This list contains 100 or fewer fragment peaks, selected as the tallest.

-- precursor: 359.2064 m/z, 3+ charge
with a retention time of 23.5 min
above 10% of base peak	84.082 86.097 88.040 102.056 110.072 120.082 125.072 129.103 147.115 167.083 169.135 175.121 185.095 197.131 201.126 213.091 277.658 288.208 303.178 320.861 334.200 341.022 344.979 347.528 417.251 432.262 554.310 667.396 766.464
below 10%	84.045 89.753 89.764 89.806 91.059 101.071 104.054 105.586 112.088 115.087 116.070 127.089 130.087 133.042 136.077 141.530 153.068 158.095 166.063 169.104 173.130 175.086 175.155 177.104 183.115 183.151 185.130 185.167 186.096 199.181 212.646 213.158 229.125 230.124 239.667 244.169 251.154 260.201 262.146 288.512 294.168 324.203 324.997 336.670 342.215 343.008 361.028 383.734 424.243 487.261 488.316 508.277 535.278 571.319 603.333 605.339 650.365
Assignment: DPPVIHELR [0.99]
Modified residues: none; Calculated monoisotopic mass: 1074.5822 Da; Cleavages seen: 8 of 8; Specificity: one end was not made by the enzyme; Residues whose order the peaks leave open: none
Ion assignments: 175.121 [y1], 288.208 [y2], 417.251 [y3], 554.310 [y4], 277.658 [y4^2], 667.396 [y5], 334.200 [y5^2], 766.464 [y6], 383.734 [y6^2], 432.262 [y7^2], 288.512 [y7^3], 320.861 [y8^3], 213.091 [b2], 158.095 [y1-NH3], 650.365 [y5-NH3], 88.040 [a1], 185.095 [a2], 169.135 [internal PV-CO], 197.131 [internal PV], 251.154 [internal IH], 84.045 [imm(E-H2O)], 86.097 [imm(L/I)], 102.056 [imm(E)], 110.072 [imm(H)], 112.088 [imm(R-NH3)], 186.096 [a2+i]

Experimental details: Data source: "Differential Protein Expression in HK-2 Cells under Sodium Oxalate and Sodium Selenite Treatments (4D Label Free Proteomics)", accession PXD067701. This sample is of Homo sapiens origin. Sample details: strain: HK-2; material: cells. Proteins were subjected to digestion with trypsin. Spectra from Q Exactive, fragmentation method HCD.